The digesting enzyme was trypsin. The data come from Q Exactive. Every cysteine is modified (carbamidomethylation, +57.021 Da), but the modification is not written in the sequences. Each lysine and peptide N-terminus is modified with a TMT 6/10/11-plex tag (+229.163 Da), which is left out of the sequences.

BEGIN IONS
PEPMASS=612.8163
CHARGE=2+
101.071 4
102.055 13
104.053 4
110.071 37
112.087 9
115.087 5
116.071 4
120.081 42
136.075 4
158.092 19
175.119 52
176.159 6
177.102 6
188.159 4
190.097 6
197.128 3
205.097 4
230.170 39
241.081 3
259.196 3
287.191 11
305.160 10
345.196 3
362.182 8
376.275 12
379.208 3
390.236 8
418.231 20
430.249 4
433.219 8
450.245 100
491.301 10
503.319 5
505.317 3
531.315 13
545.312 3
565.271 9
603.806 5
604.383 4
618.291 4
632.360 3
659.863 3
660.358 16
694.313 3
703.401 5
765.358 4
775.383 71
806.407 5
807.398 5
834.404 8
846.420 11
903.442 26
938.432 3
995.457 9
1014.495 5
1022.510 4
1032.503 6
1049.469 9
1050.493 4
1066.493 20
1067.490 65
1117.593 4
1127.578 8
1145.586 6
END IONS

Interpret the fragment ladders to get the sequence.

The precursor, m/z 612.8163 with charge state 2+, has neutral mass 1223.618 Da.

Here is the y series, read from the C-terminus and starting from water plus a proton (19.018):
y1 175.119: +156.101 = R
y3 379.208: +204.089 = a gap that fits F + G (order open)
y4 450.245: +71.037 = A
y5 565.271: +115.026 = D
y6 694.313: +129.042 = E
y7 807.398: +113.085 = L/I
y8 938.432: +131.034 = M
How far from the last y ion to MH+? 286.19 = G with the terminal +229.16

Reading the b ions from the N-terminus, with a proton (1.007) as the start:
b1 287.191: +286.184 = G with the terminal +229.16
b2 418.231: +131.040 = M
b3 531.315: +113.084 = L/I
b4 660.358: +129.043 = E
b5 775.383: +115.025 = D
b6 846.420: +71.037 = A
b7 903.442: +57.022 = G
Spacing between the final b ion and MH+ minus water: 303.17 = a gap that fits F + R (order open)

b 903.442 plus y 175.119 differs from the neutral mass plus two protons by 147.07 = F

GMIEDAGFR matches; calculated mass 1223.617 Da. Note that the steps do not separate L from I.

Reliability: 99%
Fragment assignments:
| m/z | ion |
|---|---|
| 102.055 | imm E |
| 104.053 | imm M |
| 112.087 | imm R-NH3 |
| 120.081 | imm F |
| 158.092 | y1-NH3 |
| 175.119 | y1 |
| 177.102 | internal GF-CO |
| 205.097 | internal GF |
| 230.170 | intact tag |
| 259.196 | a1 |
| 287.191 | b1 |
| 305.160 | y2-NH3 |
| 362.182 | y3-NH3 |
| 379.208 | y3 |
| 390.236 | a2 |
| 418.231 | b2 |
| 433.219 | y4-NH3 |
| 450.245 | y4 |
| 503.319 | a3 |
| 531.315 | b3 |
| 565.271 | y5 |
| 603.806 | prec-H2O^2 |
| 632.360 | a4 |
| 660.358 | b4 |
| 694.313 | y6 |
| 775.383 | b5 |
| 807.398 | y7 |
| 846.420 | b6 |
| 903.442 | b7 |
| 938.432 | y8 |
| 1032.503 | b8-H2O |